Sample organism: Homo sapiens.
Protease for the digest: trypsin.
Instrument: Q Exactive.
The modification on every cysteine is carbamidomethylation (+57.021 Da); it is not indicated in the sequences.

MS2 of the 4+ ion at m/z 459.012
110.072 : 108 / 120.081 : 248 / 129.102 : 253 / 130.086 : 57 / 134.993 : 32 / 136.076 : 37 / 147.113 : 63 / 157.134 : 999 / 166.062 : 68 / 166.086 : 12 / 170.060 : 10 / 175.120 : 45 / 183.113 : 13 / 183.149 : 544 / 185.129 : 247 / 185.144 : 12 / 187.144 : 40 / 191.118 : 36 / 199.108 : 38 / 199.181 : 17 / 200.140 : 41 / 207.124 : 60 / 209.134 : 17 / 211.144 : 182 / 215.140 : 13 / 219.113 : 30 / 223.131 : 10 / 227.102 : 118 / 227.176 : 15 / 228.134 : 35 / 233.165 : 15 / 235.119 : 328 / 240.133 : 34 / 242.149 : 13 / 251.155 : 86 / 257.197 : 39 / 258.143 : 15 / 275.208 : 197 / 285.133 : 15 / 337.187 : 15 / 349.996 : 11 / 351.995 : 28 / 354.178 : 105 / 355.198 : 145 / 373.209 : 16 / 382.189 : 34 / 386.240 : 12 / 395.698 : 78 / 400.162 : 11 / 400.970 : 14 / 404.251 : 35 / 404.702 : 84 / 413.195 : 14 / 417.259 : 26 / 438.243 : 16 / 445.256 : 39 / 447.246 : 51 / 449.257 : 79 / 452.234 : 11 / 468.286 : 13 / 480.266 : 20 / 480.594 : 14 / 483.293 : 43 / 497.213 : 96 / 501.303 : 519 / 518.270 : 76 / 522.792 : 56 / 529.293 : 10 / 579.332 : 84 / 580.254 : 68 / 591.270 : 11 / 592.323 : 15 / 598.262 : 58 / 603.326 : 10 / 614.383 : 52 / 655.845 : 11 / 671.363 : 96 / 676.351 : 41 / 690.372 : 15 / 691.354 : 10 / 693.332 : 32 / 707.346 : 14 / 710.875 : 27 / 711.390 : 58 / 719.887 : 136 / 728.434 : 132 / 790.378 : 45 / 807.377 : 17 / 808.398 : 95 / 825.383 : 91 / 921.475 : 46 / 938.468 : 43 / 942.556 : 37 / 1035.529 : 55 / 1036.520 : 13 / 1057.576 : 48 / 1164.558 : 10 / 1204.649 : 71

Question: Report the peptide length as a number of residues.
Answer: A total of 16 residues.

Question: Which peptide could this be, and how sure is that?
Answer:
1. ALPLPHFDTINLPEKK (prob. 0.99)

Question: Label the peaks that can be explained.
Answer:
- 157.134: a2+
- 183.149: internal-LP-CO
- 501.303: y4+
- 235.119: internal-PH
- 129.102: y1-H2O+
- 120.081: immonium F
- 185.129: b2+
- 275.208: y2+
- 211.144: internal-LP
- 355.198: internal-PEK
- 719.887: y12++
- 728.434: y6+
- 227.102: internal-PE
- 110.072: immonium H
- 497.213: internal-PHFD
- 671.363: y11++
- 251.155: y4++
- 1204.649: y10+
- 147.113: y1+
- 207.124: internal-PH-CO
- 711.390: y6-NH3+
- 598.262: internal-PHFDT
- 130.086: y1-NH3+
- 614.383: y5+
- 1057.576: y9+
- 483.293: y4-H2O+
- 200.140: internal-IN-CO
- 187.144: internal-TI-CO
- 257.197: y2-H2O+
- 445.256: internal-PLPH
- 199.108: internal-PE-CO
- 942.556: y8+
- 404.251: y3+
- 228.134: internal-IN
- 240.133: internal-EK-H2O
- 382.189: internal-PHF
- 710.875: y12-H2O++
- 480.266: y12+++
- 337.187: internal-PEK-H2O
- 592.323: internal-PLPHF
- 258.143: internal-EK
- 285.133: internal-HF
- 707.346: internal-PLPHFD
- 215.140: internal-TI
- 242.149: y4-H2O++
- 386.240: y3-H2O+
- 400.162: internal-HFD
- 529.293: y9++

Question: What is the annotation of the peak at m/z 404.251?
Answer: The peak at m/z 404.251 is assigned to y3+, which represents the last 3 residues (EKK), charge 1+.

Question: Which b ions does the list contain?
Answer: b2.

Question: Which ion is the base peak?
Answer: The signal at m/z 157.134 corresponds to a2+, namely the first 2 residues (AL), charge 1+, minus CO.

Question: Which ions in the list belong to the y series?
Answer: y1, y2, y3, y4, y5, y6, y8, y9, y10, y11 and y12.